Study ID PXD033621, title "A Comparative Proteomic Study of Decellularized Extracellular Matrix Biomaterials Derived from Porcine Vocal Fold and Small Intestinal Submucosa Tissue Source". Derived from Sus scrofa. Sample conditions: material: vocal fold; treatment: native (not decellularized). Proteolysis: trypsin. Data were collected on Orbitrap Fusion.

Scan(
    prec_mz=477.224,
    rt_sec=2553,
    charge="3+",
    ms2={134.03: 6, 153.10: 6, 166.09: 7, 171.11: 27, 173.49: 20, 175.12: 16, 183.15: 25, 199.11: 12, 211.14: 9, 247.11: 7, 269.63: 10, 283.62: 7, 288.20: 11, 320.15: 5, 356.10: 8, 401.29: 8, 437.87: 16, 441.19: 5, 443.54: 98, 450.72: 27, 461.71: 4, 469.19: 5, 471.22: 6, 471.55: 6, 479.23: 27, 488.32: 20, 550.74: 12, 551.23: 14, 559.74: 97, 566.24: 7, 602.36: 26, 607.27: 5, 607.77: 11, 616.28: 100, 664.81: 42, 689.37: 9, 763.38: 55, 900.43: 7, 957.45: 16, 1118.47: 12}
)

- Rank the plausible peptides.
  1. TPLC[+58.0055]GHC[+58.0055]NSIIR: firm, 99%

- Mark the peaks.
  175.12 -> y1+, 288.20 -> y2+, 401.29 -> y3+, 488.32 -> y4+, 602.36 -> y5+, 763.38 -> y6+, 900.43 -> y7+, 450.72 -> y7++, 957.45 -> y8+, 479.23 -> y8++, 1118.47 -> y9+, 559.74 -> y9++, 616.28 -> y10++, 664.81 -> y11++, 443.54 -> y11+++, 199.11 -> b2+, 550.74 -> y9-H2O++, 551.23 -> y9-NH3++, 607.27 -> y10-H2O++, 607.77 -> y10-NH3++, 171.11 -> a2+, 471.22 -> prec-H2O+++, 183.15 -> internal PL-CO, 211.14 -> internal PL, 356.10 -> internal C[+58.0055]GH, 469.19 -> internal LC[+58.0055]GH, 566.24 -> internal PLC[+58.0055]GH, 471.55 -> prec-H2O+++ isotope